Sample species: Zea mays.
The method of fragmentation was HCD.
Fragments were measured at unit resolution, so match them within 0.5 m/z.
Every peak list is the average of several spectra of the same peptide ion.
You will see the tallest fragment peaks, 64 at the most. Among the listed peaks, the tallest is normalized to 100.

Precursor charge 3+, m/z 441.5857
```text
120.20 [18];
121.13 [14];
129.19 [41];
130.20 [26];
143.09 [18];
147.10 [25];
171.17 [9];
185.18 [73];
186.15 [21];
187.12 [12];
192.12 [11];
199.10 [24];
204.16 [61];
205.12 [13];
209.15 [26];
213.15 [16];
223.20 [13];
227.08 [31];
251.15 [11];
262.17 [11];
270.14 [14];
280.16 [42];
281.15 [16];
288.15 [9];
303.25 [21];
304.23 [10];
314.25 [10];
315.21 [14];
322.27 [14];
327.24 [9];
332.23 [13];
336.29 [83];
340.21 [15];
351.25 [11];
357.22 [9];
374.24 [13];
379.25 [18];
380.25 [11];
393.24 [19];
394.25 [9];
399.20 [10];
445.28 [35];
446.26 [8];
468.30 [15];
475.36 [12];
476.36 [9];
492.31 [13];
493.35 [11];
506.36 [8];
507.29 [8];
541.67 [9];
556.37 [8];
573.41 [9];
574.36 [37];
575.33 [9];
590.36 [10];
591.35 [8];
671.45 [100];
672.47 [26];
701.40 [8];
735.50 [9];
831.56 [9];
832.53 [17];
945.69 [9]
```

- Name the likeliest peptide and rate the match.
  VAAHILQDTAVGK 0.99

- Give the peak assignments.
  y1: 147.10
y2: 204.16
y3: 303.25
y4: 374.24
y6: 590.36
y8: 831.56
y10++: 541.67
b2: 171.17
b4: 379.25
b5: 492.31
y1-H2O: 129.19
y4-NH3: 357.22
a2: 143.09
y5 or b9++: 475.36

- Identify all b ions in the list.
  b2, b4 and b5.

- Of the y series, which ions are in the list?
  y1, y2, y3, y4, y6, y8 and y10.